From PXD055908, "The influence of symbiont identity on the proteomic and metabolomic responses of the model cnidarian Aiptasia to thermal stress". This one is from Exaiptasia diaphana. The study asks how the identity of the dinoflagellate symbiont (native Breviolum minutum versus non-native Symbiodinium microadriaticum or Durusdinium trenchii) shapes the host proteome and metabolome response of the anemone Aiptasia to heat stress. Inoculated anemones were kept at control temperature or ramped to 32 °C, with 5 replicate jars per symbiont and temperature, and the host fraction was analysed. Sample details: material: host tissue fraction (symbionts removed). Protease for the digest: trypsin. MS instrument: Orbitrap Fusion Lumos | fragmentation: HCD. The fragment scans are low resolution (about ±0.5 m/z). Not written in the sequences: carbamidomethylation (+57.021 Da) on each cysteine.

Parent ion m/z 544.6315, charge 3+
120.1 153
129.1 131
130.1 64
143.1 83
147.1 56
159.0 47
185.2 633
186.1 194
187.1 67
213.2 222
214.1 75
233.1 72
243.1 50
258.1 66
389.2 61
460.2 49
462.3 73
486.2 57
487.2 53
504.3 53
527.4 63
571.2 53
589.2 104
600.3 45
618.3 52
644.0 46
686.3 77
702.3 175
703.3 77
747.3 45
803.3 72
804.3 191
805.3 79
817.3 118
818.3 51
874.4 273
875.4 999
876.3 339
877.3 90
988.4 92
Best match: FLNKADQILEQNAK (confidence 0.90)
Elemental formula: C72H118N20O23 | Calculated mass: 1630.8679 Da | Precursor mass error: +2.9 ppm | Explained intensity: 23% | Backbone bonds with an ion: 6 of 13 | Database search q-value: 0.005 | Protein match: GST C-terminal domain-containing protein (A0A913XD48) | Position in protein: 127-140 | Species: Exaiptasia diaphana | Precursor neutral mass: 1630.873 Da | Stretches of unproven order: F1-L2, N3-Q7, Q11-A13
Annotation: 120.1 imm. F, 129.1 y1-H2O, 147.1 y1, 233.1 a2, 243.1 b2-H2O, 460.2 y4, 486.2 b4-NH3, 571.2 y5-H2O, 589.2 y5, 686.3 y12++, 702.3 y6, 703.3 y6 13C, 817.3 b7, 818.3 b7 13C